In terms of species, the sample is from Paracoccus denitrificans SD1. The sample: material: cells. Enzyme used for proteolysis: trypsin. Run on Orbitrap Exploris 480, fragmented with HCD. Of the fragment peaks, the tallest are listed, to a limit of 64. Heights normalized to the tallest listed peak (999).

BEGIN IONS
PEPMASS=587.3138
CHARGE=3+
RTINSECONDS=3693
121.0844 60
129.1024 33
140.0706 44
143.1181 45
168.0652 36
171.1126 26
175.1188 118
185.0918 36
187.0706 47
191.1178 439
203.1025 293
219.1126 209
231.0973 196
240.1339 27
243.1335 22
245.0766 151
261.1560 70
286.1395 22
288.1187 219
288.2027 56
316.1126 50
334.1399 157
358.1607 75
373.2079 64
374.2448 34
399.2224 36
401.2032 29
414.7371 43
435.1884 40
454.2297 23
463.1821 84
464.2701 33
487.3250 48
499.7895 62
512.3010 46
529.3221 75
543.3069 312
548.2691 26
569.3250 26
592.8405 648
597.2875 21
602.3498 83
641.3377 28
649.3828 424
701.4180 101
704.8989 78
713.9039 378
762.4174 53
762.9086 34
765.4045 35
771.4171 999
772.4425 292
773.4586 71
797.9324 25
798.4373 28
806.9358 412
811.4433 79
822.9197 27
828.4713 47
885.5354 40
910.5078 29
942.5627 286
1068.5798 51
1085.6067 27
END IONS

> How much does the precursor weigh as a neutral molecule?
Applying (m/z − 1.00728) × 3 yields 1758.920 Da.

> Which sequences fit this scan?
FADEIVSAVGIEPTRR, probability 0.99

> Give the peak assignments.
143.1181 [int(AV-28)], 171.1126 [int(AV)], 175.1188 [y1], 187.0706 [int(AD)], 191.1178 [a2], 219.1126 [b2], 243.1335 [int(EI)], 245.0766 [int(DE)], 316.1126 [int(ADE)], 334.1399 [b3], 358.1607 [int(DEI)], 399.2224 [int(VGIE)], 414.7371 [y7^2], 435.1884 [a4], 463.1821 [b4], 464.2701 [y8^2], 499.7895 [y9^2], 529.3221 [y4], 543.3069 [y10^2], 592.8405 [y11^2], 641.3377 [y5-17], 649.3828 [y12^2], 704.8989 [y13-18^2], 713.9039 [y13^2], 762.4174 [y14-18^2], 762.9086 [y14-17^2], 771.4171 [y14^2], 797.9324 [y15-18^2], 798.4373 [y15-18^2+i], 806.9358 [y15^2], 811.4433 [y7-17], 828.4713 [y7], 910.5078 [y8-17], 1068.5798 [y10-17], 1085.6067 [y10]

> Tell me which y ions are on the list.
y1, y4, y7, y8, y9, y10, y11, y12, y13, y14 and y15.